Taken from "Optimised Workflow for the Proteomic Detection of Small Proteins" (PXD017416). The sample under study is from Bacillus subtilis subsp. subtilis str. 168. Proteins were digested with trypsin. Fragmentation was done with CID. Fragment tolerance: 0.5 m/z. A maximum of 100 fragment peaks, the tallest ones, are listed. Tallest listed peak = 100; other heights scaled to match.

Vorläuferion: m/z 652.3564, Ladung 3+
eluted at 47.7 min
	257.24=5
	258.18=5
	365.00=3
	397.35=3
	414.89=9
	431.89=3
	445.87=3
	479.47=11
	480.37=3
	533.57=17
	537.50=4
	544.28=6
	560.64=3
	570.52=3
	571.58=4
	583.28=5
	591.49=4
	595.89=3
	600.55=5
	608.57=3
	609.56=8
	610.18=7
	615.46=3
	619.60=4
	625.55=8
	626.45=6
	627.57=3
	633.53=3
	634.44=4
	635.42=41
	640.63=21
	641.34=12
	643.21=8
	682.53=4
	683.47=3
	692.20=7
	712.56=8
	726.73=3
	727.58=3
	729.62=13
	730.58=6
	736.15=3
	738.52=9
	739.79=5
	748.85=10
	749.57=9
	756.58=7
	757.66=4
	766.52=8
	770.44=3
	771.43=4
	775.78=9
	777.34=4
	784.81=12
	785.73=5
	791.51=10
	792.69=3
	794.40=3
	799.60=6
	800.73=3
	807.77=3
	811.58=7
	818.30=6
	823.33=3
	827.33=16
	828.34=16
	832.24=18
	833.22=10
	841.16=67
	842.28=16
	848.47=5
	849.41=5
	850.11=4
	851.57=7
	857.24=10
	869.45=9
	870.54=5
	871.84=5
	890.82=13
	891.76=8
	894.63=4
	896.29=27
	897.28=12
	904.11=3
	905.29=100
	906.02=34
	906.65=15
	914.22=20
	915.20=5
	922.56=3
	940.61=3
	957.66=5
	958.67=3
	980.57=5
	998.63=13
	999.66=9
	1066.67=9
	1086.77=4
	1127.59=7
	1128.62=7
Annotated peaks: [(615.46, "y(5)"), (729.62, "y(6)"), (414.89, "y(7)²⁺"), (957.66, "y(8)"), (479.47, "y(8)²⁺"), (1086.77, "y(9)"), (533.57, "y(13)³⁺"), (857.24, "y(14)²⁺"), (756.58, "b(6)"), (869.45, "b(7)"), (998.63, "b(8)"), (1127.59, "b(9)"), (748.85, "b(12)²⁺"), (784.81, "b(13)²⁺"), (841.16, "b(14)²⁺"), (905.29, "b(15)²⁺"), (738.52, "b(6)-H2O"), (775.78, "b(13)-H2O²⁺"), (832.24, "b(14)-H2O²⁺"), (896.29, "b(15)-H2O²⁺"), (730.58, "y(6)+i"), (870.54, "b(7)+i"), (958.67, "y(8)+i"), (999.66, "b(8)+i"), (1128.62, "b(9)+i")]
Peptide call: EIDRELLEEVNRALQK (prob. 99%)
Mods: none | Formula: C83H143N25O29 | Calculated monoisotopic mass: 1954.0484 Da | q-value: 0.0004 | Order not fixed by the main ion series: E1-I2, R4-L6